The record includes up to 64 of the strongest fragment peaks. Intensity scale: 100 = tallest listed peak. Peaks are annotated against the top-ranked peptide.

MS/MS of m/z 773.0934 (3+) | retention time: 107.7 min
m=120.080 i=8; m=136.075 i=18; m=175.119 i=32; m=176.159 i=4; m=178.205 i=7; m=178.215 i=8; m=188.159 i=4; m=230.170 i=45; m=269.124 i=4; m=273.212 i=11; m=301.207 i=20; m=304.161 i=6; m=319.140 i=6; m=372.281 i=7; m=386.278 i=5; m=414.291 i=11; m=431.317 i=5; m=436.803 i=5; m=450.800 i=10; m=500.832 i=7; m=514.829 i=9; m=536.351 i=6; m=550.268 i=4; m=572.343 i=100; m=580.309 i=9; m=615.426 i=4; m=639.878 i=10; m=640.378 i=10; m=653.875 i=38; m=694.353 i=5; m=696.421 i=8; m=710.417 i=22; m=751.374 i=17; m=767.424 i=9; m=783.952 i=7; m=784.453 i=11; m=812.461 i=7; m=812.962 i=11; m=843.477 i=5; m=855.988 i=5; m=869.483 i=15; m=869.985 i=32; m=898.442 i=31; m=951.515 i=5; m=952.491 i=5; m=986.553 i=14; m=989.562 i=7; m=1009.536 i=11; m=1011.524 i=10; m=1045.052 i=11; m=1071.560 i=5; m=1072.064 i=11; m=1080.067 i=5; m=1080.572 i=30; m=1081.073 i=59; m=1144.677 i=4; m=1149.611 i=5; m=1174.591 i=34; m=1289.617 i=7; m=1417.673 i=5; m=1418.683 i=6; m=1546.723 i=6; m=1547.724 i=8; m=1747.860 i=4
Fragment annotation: y1 +R = 175.12; y2 +E = 304.16; y4 +YI = 580.31; y5 +N = 694.35; y6 +G = 751.37; y7 +F = 898.44; y8 +I = 1011.52; y9 +Y = 1174.59; y10 +D = 1289.62; y11 +Q = 1417.67; y12 +E = 1546.72; y13++ +K[TMT6plex] = 952.49; b1 +[TMT6plex]-A = 301.21; b2 +L = 414.29; b3++ +K[TMT6plex] = 386.28; b4++ +E = 450.80; b5++ +Q = 514.83; b6++ +D = 572.34; b7++ +Y = 653.88; b8++ +I = 710.42; b9++ +F = 783.95; b10++ +G = 812.46; b11++ +N = 869.48; a1 = 273.21; FGN internal = 319.14; F immonium = 120.08; Y immonium = 136.08; tag ion = 230.17; b9++ 13C = 784.45; b10++ 13C = 812.96; b11++ 13C = 869.99; y11 13C = 1418.68; y12 13C = 1547.72
Candidate: [TMT6plex]-ALK[TMT6plex]EQDYIFGNYIER (very strong)
Molecular formula: C101[13C]8H167N23[15N]2O30
Monoisotopic mass: 2316.2520 Da
Explained intensity: 67%
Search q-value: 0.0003
Source protein: Inter-alpha-trypsin inhibitor heavy chain H3 (ITIH3, A0ABI8ADJ3)
Position in protein: 535-549
Taxon: Felis catus

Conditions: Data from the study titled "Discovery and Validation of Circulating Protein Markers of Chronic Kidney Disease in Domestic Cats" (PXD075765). This one is from Felis catus. The study sought serum protein biomarkers for early detection of chronic kidney disease in domestic cats. Serum from cats with chronic kidney disease and healthy control cats was profiled by shotgun proteomics in two independent cohorts. Protease used: trypsin. Spectrometer: Orbitrap Fusion Lumos.